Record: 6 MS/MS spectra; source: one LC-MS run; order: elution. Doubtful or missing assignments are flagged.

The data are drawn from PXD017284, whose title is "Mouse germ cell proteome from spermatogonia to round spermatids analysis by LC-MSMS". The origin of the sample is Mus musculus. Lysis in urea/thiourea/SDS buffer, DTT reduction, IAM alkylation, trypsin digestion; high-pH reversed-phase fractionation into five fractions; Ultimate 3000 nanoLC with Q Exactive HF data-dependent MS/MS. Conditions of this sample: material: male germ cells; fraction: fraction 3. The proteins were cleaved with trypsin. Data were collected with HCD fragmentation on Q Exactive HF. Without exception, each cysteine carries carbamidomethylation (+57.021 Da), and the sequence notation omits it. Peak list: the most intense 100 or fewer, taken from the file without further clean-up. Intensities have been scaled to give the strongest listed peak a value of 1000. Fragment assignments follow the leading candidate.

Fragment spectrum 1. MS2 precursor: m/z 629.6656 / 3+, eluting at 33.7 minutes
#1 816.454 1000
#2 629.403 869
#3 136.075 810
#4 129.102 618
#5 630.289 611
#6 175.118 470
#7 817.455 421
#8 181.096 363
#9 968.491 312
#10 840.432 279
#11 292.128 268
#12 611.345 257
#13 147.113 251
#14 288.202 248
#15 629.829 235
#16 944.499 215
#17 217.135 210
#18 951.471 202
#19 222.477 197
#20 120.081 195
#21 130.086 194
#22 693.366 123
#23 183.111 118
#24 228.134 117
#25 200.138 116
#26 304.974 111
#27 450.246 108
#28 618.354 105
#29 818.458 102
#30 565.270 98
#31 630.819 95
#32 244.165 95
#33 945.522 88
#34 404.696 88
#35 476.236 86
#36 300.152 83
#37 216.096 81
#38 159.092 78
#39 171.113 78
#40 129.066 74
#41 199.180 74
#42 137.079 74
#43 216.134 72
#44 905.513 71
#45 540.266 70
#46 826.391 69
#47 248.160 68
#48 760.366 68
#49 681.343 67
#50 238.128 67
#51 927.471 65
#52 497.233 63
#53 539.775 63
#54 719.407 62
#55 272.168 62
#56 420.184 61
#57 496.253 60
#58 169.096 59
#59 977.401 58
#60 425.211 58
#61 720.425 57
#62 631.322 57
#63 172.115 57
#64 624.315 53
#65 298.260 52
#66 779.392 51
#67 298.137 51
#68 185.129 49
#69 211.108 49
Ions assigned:
175.118 → y1 +R
618.354 → y5
719.407 → y6 +T
816.454 → y7 +P
228.134 → b2 +QV
211.108 → b2-NH3
298.137 → b3-NH3
425.211 → b4-H2O
496.253 → b5-H2O
497.233 → b5-NH3
624.315 → b6-H2O
826.391 → b8-H2O
200.138 → a2
300.152 → internal PTT
817.455 → y7 iso1
818.458 → y7 iso2
Possible sequences:
1. QVSQAQTTVQPTTTLQR, probability 90%
Modified residues: none
Error: -5.7 ppm
Bonds covered: 5 of 16
Organism: Mus musculus
Order taken from the database: Q1-V2, S3-Q10, T13-Q16

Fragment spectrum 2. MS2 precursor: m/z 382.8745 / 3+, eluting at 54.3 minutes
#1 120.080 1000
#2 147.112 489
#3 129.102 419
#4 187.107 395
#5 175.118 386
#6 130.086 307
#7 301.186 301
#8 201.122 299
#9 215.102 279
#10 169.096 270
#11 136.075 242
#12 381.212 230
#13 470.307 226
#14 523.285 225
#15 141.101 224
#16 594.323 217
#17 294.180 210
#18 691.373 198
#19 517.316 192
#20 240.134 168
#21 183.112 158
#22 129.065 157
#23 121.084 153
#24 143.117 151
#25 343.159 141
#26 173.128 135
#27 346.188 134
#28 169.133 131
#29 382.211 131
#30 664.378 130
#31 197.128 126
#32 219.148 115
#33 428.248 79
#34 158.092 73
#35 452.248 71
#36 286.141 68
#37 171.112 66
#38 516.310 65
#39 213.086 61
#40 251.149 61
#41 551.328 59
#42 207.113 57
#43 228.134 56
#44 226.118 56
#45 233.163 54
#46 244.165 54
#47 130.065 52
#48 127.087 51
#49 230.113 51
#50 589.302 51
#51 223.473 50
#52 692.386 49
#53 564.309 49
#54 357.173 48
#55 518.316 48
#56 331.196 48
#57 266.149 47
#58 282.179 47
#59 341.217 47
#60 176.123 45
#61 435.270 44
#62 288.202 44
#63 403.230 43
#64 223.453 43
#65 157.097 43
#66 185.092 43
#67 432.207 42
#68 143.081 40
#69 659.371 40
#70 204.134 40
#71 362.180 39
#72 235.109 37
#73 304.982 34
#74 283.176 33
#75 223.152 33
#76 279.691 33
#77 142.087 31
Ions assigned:
147.112 → y1 +K
294.180 → y2 +F
381.212 → y3 +S
452.248 → y4 +A
523.285 → y5 +A
594.323 → y6 +A
691.373 → y7 +P
346.188 → y7 2+
129.065 → b2 +GA
228.134 → b3 +V
343.159 → b4 +D
129.102 → y1-H2O
130.086 → y1-NH3
230.113 → internal AAS
240.134 → internal PAA
282.179 → internal IPA
286.141 → internal AVD
120.080 → imm F
121.084 → imm F iso1
Possible sequences:
1. GAVDIPAAASFK, probability 99%
Modified residues: none
Error: -5.6 ppm
Bonds covered: 10 of 11
Organism: Mus musculus
Order taken from the database: G1-A2

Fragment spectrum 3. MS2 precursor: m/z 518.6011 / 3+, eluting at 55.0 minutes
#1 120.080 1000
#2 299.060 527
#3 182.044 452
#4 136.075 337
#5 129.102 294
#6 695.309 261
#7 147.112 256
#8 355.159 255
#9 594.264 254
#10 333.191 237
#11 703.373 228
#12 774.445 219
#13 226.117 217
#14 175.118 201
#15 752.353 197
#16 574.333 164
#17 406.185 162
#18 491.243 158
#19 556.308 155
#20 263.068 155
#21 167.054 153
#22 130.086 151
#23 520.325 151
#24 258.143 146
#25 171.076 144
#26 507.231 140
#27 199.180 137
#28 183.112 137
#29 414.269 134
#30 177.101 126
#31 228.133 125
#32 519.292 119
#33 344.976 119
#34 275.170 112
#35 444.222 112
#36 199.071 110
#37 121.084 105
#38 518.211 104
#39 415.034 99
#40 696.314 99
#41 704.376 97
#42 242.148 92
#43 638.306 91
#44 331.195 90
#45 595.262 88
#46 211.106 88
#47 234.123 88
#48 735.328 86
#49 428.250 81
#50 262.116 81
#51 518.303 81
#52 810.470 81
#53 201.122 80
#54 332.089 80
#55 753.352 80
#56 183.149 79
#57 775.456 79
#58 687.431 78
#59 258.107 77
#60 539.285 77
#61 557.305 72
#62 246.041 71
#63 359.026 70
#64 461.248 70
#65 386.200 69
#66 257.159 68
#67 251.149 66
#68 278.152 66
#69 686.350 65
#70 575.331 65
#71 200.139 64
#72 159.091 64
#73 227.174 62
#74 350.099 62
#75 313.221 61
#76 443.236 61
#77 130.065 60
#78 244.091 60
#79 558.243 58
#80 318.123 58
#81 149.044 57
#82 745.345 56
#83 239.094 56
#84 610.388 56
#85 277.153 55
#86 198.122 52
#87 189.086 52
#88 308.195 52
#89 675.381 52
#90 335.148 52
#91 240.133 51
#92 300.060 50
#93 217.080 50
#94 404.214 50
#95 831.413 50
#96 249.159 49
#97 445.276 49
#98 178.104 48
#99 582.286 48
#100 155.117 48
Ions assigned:
147.112 → y1 +K
275.170 → y2 +Q
404.214 → y3 +E
491.243 → y4 +S
638.306 → y5 +F
752.353 → y6 +N
200.139 → b2 +KA
313.221 → b3 +L
428.250 → b4 +D
556.308 → b5 +Q
703.373 → b6 +F
129.102 → y1-H2O
130.086 → y1-NH3
257.159 → y2-H2O
258.143 → y2-NH3
386.200 → y3-H2O
735.328 → y6-NH3
183.112 → b2-NH3
539.285 → b5-NH3
686.350 → b6-NH3
675.381 → a6
120.080 → imm F
121.084 → imm F iso1
704.376 → b6 iso1
753.352 → y6 iso1
Possible sequences:
1. KALDQFVNFSEQK, probability 99%
Modified residues: none
Error: -4.6 ppm
Bonds covered: 11 of 12
Organism: Mus musculus
Order taken from the database: K1-A2

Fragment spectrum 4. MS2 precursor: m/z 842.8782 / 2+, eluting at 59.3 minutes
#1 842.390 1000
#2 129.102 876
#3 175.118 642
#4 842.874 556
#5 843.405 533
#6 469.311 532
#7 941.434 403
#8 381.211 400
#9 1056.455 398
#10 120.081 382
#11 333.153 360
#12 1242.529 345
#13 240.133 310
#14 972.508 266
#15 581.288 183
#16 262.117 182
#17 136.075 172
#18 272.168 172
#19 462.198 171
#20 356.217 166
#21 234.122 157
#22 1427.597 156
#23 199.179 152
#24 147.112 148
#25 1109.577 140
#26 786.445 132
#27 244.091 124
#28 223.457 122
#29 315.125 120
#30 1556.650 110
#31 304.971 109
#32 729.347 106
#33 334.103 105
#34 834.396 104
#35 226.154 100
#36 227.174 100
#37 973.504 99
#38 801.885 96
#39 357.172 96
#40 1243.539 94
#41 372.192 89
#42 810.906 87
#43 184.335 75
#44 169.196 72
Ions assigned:
175.118 → y1 +R
581.288 → y4 +CFV
941.434 → y7 +CSL
1056.455 → y8 +D
1242.529 → y9 +W
1427.597 → y11 +GQ
1556.650 → y12 +E
240.133 → b2-H2O
842.874 → p 2+
315.125 → internal EGQ
120.081 → imm F
1243.539 → y9 iso1
Possible sequences:
1. KEGQWDCSLCFVR, probability 99%
Modified residues: only the fixed ones
Error: -4.7 ppm
Bonds covered: 7 of 12
Organism: Mus musculus
Order taken from the database: G3-Q4, C7-L9, C10-V12

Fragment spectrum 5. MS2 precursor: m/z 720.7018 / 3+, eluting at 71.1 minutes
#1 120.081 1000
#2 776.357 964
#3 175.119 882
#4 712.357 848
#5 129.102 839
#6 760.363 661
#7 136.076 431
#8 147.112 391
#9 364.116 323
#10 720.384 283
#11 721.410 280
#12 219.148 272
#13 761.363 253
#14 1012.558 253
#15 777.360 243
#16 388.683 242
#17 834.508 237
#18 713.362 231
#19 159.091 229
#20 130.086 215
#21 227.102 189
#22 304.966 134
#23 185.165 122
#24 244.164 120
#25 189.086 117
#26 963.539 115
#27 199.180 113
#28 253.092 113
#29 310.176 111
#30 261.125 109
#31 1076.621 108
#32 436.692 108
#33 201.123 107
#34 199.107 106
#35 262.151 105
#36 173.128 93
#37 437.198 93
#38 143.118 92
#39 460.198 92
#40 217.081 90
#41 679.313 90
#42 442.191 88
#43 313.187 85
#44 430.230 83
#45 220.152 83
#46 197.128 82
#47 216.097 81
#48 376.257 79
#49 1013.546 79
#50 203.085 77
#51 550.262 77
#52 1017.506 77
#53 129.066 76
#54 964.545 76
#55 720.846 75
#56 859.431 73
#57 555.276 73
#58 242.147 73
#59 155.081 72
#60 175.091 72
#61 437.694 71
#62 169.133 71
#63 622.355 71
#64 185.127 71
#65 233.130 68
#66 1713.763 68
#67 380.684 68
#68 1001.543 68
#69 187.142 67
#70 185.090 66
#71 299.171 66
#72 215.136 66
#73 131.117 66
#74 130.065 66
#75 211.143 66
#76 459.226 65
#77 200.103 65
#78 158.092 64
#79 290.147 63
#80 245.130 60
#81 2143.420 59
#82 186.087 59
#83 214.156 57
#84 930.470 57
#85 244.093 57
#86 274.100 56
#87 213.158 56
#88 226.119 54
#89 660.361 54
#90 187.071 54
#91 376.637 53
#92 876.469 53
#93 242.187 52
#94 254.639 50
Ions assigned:
175.119 → y1 +R
290.147 → y2 +D
550.262 → y4 +IM[Oxidation]
679.313 → y5 +E
776.357 → y6 +P
388.683 → y6 2+
1017.506 → y9 +AAV
274.100 → b3 +GDT
460.198 → b5 +SV
1012.558 → b10
158.092 → y1-NH3
712.357 → y6-CH4SO
442.191 → b5-H2O
555.276 → b6-H2O
242.147 → internal AAV
713.362 → y6-CH4SO iso1
777.360 → y6 iso1
Possible sequences:
1. GDTSVLKPTLMAAVPEIM[Oxidation]DR, probability 65%
2. GDTSVLKPTLM[Oxidation]AAVPEIMDR, probability 25%
The doubt is over which residue is modified.
Organism: Mus musculus

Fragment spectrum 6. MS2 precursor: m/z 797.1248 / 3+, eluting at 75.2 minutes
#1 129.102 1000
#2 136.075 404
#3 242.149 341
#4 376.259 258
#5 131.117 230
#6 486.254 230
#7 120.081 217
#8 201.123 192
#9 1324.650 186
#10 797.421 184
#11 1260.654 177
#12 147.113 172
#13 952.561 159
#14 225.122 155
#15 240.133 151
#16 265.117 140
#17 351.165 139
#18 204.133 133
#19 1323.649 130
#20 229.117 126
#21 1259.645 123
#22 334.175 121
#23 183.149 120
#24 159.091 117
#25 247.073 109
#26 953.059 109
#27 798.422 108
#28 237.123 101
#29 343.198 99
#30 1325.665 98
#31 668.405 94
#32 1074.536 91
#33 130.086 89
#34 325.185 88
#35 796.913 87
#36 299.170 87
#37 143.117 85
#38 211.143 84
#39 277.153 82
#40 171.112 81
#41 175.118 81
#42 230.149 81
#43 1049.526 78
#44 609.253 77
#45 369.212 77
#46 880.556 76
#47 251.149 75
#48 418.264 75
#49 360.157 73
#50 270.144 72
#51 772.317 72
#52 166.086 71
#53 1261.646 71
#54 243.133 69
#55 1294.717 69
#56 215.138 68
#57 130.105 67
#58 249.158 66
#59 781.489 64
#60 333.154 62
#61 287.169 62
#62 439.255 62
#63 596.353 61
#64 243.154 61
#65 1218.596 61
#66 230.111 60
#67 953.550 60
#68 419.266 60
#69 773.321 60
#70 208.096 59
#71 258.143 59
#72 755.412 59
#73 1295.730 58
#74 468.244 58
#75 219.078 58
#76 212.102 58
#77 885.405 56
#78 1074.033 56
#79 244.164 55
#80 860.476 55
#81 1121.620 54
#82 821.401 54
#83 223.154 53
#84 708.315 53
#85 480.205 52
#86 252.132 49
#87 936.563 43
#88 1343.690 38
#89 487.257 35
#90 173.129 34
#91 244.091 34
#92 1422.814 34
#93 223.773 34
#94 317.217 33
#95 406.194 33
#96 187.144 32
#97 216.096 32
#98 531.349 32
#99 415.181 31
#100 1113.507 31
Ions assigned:
147.113 → y1 +K
204.133 → y2 +G
317.217 → y3 +L
418.264 → y4 +T
531.349 → y5 +L
668.405 → y6 +H
781.489 → y7 +L
880.556 → y8 +V
1422.814 → y13
952.561 → y18 2+
229.117 → b2 +VE
486.254 → b4 +KE
755.412 → b14 2+
129.102 → y1-H2O
130.086 → y1-NH3
468.244 → b4-H2O
201.123 → a2
130.105 → y1-H2O iso1
487.257 → b4 iso1
953.059 → y18 2+ iso1
Possible sequences:
1. VEKEPTAVLKDEAVVLHLTLGK, probability 99%
Modified residues: none
Error: -4.3 ppm
Bonds covered: 11 of 21
Organism: Mus musculus
Order taken from the database: V1-E2, K3-E4, P5-L9, K10-V14
Apparently also in the isolation window: IQTYLESTKPIIDLYEEM[Oxidation]GK (3+, m/z 796.40): b2 242.149, b3 343.198, y3 351.165, y5 609.253, y6 772.317, y9 1113.507, y11 1323.649